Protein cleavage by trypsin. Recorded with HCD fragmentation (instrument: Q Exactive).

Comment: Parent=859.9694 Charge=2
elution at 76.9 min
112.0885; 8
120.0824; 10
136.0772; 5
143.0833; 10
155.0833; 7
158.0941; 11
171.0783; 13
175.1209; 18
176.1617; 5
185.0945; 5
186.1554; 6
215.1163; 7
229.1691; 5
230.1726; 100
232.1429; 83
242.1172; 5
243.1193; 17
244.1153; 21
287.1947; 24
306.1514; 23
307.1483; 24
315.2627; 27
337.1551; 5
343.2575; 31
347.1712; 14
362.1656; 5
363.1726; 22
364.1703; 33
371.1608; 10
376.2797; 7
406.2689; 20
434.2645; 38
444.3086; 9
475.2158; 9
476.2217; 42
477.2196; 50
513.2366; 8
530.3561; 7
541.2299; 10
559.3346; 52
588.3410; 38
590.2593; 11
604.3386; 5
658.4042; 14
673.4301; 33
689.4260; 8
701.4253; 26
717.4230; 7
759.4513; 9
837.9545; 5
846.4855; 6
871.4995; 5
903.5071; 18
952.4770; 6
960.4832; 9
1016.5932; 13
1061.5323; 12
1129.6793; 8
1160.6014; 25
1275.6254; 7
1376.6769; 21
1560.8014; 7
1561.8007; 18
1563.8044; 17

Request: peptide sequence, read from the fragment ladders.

Neutral mass 1717.924 Da (precursor m/z 859.9694, 2+).

y series, C-terminal end first, starting from the mass of water plus a proton (19.018):
y1 175.1209: +156.1031 = R
y2 232.1429: +57.0220 = G
y3 347.1712: +115.0283 = D
y(n) 590.2593: +243.0881 = possibly D + Q, or E + N, or G + W (order not shown)
y(n) 960.4832: +370.2239 = a gap of unknown composition
y(n) 1061.5323: +101.0491 = T
y(n) 1160.6014: +99.0691 = V
y(n) 1275.6254: +115.0240 = D
y(n) 1376.6769: +101.0515 = T
From the final y ion to the full peptide (MH+): 342.25 = L/I with the terminal +229.16

b series, N-terminal end first, starting from the mass of a proton (1.007):
b1 343.2575: +342.2502 = L/I with the terminal +229.16
b2 444.3086: +101.0511 = T
b3 559.3346: +115.0260 = D
b4 658.4042: +99.0696 = V
b5 759.4513: +101.0471 = T
b6 846.4855: +87.0342 = S
b7 903.5071: +57.0216 = G
b8 1016.5932: +113.0861 = L/I
b9 1129.6793: +113.0861 = L/I

That gives (+229.16)-LTDVTSGLL(243.0881 Da)DGR; these steps do not settle the rest. I and L are not distinguished.

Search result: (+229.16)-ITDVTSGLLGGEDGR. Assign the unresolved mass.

GGE weighs 243.086, for the gap of 243.0881.
Peptide mass: 1717.905 Da (calculated).

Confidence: 0.99
Ions assigned: {"Imm-R-NH3": 112.0885, "y1-NH3+": 158.0941, "y1+": 175.1209, "y2-NH3+": 215.1163, "intact tag": 230.1726, "y2+": 232.1429, "a1+": 315.2627, "b1+": 343.2575, "y3+": 347.1712, "b2+": 444.3086, "b3+": 559.3346, "y6+": 590.2593, "b4+": 658.4042, "b5+": 759.4513, "b6+": 846.4855, "b7+": 903.5071, "y10+": 960.4832, "b8+": 1016.5932, "y11+": 1061.5323, "b9+": 1129.6793, "y12+": 1160.6014, "y13+": 1275.6254, "y14+": 1376.6769}